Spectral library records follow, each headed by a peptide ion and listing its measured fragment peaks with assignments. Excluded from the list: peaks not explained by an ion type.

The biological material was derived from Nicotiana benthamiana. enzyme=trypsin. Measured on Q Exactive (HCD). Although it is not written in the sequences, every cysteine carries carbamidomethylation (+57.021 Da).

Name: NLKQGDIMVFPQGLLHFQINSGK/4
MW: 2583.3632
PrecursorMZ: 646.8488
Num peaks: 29
199.1807 71 int LL-CO
200.1384 84 a2
226.1178 130 int PQ
227.1753 79 int LL
283.1394 83 int PQG
291.1657 103 y3
356.1914 356 int QIN
396.2251 91 int PQGL
405.2078 105 y4
480.2637 255 y13+++
518.2925 97 y5
529.2896 88 y14+++
607.3370 94 y11++
607.8351 100 y11++ isotope
656.3343 194 b6
662.8530 158 y12-NH3++
671.3685 99 y12++
711.3767 691 y13-NH3++
719.8919 999 y13++
752.3945 106 b7-NH3
769.4214 353 b7
793.4241 580 y7
842.9609 76 y15++
883.4370 93 b8-NH3
900.4581 291 b8
930.4781 209 y8
999.5291 126 b9
1043.5634 128 y9
1213.6642 160 y11
Conf.: high, 99%

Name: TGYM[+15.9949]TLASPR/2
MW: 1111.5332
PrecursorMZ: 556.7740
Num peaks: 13
159.0767 162 b2
175.1186 169 y1
255.1461 126 y2-NH3
272.1714 178 y2
322.1395 365 b3
359.2030 295 y3
387.2006 160 y7-H2O++
430.2414 704 y4
543.3246 380 y5
644.3710 999 y6
727.4120 492 y7-CH4SO
791.4090 412 y7
954.4780 126 y8
Conf.: high, 99%

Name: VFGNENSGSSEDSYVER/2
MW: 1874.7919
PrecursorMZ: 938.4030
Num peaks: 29
172.0711 131 int GN
175.1189 304 y1
219.1484 511 a2
244.0919 143 int NE
247.1433 270 b2
301.1133 103 int GNE
304.1618 409 b3
319.1386 109 int FGN
403.2288 259 y3
448.1818 184 int FGNE
547.2458 148 b5
566.2875 167 y4
644.2659 86 b6-NH3
653.3235 438 y5
768.3501 363 y6
806.8200 85 y15-NH3++
880.3603 85 y7-NH3
897.3926 299 y7
984.4248 637 y8
1071.4552 367 y9
1128.4784 999 y10
1215.5114 839 y11
1311.5396 108 y12-H2O
1329.5507 875 y12
1458.5923 337 y13
1572.6279 94 b15
1612.6398 98 y15-NH3
1613.6544 114 y15-NH3 isotope
1629.6658 423 y15
Conf.: high, 99%

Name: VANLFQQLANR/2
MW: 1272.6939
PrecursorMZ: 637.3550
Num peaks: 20
171.1124 186 b2
175.1188 84 y1
186.0865 81 int AN
200.1393 177 int NL-CO
228.1338 145 int NL
261.1604 53 int LF
285.1556 504 b3
289.1618 97 y2
299.1710 76 int ANL
360.1969 192 y3
370.2446 103 a4
398.2386 81 b4
473.2820 165 y4
601.3400 267 y5
712.3763 96 y6-NH3
729.4003 649 y6
876.4689 999 y7
989.5517 257 y8
1103.5983 271 y9
1174.6244 62 y10
Conf.: high, 99%

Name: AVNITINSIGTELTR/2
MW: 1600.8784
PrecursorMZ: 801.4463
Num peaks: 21
171.1126 361 b2
175.1190 205 y1
200.1394 224 int NI-CO
215.1383 108 int IT
228.1338 157 int NI
285.1552 749 b3
311.1701 118 int NIT-H2O
329.1808 131 int NIT
370.2430 134 a4
398.2392 104 b4
481.2757 167 b5-H2O
499.2864 114 b5
594.3608 108 b6-H2O
676.3609 436 y6
789.4518 167 y7
876.4785 308 y8
973.4993 92 y9-NH3
990.5190 796 y9
1103.6017 516 y10
1204.6519 999 y11
1317.7296 112 y12
Conf.: high, 99%

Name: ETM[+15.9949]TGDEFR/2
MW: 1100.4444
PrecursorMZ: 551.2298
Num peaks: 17
175.1190 287 y1
203.1022 125 a2
213.0870 161 b2-H2O
231.0979 71 b2
249.0906 105 int TM[+15.9949]
322.1870 432 y2
353.6625 75 y6-H2O++
360.1228 138 b3-H2O
427.1780 142 y7-H2O++
433.2194 72 y3-H2O
451.2302 320 y3
566.2555 241 y4
623.2785 939 y5
706.3165 283 y6-H2O
724.3253 999 y6
807.3635 239 y7-CH4SO
871.3662 188 y7
Conf.: high, 99%